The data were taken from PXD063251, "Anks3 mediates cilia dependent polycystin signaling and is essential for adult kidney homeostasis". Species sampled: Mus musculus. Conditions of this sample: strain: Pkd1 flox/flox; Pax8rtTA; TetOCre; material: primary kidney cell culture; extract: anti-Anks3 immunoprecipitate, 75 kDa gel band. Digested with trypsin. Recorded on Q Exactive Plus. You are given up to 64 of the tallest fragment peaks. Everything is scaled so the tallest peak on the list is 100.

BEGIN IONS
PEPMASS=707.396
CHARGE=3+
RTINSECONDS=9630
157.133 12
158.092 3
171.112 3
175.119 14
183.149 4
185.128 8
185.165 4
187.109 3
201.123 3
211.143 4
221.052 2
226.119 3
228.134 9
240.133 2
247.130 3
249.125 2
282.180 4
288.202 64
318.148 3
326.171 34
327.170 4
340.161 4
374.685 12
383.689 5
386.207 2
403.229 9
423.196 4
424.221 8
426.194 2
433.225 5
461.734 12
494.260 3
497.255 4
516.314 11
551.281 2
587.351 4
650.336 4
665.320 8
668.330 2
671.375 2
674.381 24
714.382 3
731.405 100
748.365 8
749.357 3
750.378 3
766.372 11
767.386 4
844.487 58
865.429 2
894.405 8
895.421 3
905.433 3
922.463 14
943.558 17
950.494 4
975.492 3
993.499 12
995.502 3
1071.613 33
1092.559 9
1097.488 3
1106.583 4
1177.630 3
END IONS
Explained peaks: 157.133 is a2; 158.092 is y1-NH3; 171.112 is AV internal; 175.119 is y1; 183.149 is LP-CO internal; 185.128 is b2; 201.123 is TV internal; 211.143 is LP internal; 226.119 is PAG internal; 228.134 is VGA internal; 282.180 is b3; 288.202 is y2; 326.171 is PLD internal; 340.161 is PAGN internal; 386.207 is y3-NH3; 403.229 is y3; 494.260 is PLDPA internal; 516.314 is y4; 551.281 is PLDPAG internal; 587.351 is y5; 674.381 is y6; 714.382 is y7-NH3; 731.405 is y7; 844.487 is y8; 943.558 is y9; 950.494 is b10; 1071.613 is y11; 1106.583 is b12; 1177.630 is b13
First choice: ALPLDPAGNTVGAVIGSALDLR
Conf.: 99%
Alternative assignments: nothing close
Modifications: none; Protein's organism: Mus musculus; Observed mass: 2119.166 Da; Residues whose order the peaks leave open: A1-L2, L4-T10